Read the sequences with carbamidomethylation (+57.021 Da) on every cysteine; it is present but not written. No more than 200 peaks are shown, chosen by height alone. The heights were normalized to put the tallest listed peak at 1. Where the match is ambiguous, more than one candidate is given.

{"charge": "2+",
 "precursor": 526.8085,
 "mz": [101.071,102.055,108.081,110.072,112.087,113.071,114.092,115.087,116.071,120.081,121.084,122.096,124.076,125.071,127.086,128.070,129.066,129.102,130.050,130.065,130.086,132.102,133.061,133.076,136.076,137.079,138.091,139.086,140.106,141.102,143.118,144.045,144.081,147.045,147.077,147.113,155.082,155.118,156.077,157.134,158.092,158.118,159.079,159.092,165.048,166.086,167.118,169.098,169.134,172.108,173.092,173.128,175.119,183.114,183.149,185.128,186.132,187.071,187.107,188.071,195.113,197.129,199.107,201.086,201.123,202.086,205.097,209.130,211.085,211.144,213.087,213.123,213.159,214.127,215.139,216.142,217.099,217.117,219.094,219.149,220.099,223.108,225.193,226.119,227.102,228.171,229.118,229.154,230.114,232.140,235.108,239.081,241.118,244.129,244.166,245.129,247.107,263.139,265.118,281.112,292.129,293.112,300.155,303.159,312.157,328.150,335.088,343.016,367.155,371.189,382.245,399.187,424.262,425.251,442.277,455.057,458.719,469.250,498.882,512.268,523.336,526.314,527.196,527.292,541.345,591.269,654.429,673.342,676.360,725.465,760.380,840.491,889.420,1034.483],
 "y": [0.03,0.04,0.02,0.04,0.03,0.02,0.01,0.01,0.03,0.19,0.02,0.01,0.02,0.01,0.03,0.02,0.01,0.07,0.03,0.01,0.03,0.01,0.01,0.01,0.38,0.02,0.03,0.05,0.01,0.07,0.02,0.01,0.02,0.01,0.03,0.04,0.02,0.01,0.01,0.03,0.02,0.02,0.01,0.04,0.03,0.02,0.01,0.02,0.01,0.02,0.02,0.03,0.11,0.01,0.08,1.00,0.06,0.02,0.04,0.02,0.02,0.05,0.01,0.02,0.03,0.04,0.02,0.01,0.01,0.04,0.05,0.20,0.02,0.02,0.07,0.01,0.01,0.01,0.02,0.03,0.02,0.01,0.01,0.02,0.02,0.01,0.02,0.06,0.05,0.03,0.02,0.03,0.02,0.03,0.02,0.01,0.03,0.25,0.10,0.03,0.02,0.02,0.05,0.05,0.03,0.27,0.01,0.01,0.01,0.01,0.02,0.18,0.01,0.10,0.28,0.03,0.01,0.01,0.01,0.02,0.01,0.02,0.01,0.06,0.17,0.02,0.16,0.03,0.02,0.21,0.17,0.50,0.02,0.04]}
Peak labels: 112.087 [immonium R-NH3], 158.092 [y1-NH3], 169.134 [int. VP-CO], 175.119 [y1], 183.149 [int. PI-CO], 185.128 [a2], 186.132 [a2+i], 187.071 [int. DA], 195.113 [b2-H2O], 197.129 [int. VP], 211.144 [int. PI], 213.123 [b2], 213.159 [int. LV], 214.127 [b2+i], 232.140 [y2], 300.155 [a3], 328.150 [b3], 371.189 [a4], 399.187 [b4], 425.251 [y4-NH3], 442.277 [y4], 512.268 [b5], 541.345 [y5], 654.429 [y6], 725.465 [y7], 840.491 [y8]
Peptide: (+26.02)-SVDALVPIGR, probability 0.85 / none of these, probability 0.15
Calculated monoisotopic mass: 1051.6026 Da
Mass error: -0.1 ppm
Matched intensity: 52%
Cleavages seen: 7 of 9
From protein: ATP synthase subunit alpha (DASC09_000490, A0AAV5QDC8)
Measured neutral mass: 1051.602 Da

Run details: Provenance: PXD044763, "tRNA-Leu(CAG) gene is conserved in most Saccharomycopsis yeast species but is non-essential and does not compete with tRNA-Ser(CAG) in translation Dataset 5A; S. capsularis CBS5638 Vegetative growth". In terms of species, the sample is from Saccharomycopsis capsularis. Recorded for this sample: strain: CBS5638; material: cells; time: 3 days (vegetative growth); medium: YPD agar. Digestion of the proteins employed trypsin. These spectra were measured on Q Exactive. Where isotope peaks gave a fragment's charge, it was converted to its singly charged m/z.